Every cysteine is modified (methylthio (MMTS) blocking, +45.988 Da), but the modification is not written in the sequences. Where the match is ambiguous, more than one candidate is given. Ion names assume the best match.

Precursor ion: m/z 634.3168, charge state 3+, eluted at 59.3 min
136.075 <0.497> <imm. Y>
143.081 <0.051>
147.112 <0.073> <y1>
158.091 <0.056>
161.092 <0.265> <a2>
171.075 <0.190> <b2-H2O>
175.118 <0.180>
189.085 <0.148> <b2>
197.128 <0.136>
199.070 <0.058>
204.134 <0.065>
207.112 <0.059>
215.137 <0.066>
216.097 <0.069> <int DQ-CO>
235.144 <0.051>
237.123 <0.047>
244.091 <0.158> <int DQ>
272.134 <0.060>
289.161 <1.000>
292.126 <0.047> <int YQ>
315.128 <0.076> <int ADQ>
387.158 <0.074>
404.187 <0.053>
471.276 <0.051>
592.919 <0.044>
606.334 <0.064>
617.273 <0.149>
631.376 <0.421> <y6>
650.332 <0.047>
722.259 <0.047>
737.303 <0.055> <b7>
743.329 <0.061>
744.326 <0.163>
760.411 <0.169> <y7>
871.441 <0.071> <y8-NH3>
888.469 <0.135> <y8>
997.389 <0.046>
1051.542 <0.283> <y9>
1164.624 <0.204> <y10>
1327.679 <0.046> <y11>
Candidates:
1) TSADQAYIYQEPSATKK (confidence 99%)
Theoretical neutral mass: 1899.9214 Da; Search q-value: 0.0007; Species: Saccharomyces cerevisiae

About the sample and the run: This one is from Saccharomyces cerevisiae. Sample details: material: whole cell lysate, affinity pulldown eluate; medium: YPD; time: mid-exponential phase. Protease used: trypsin. The peptides were measured on Q Exactive.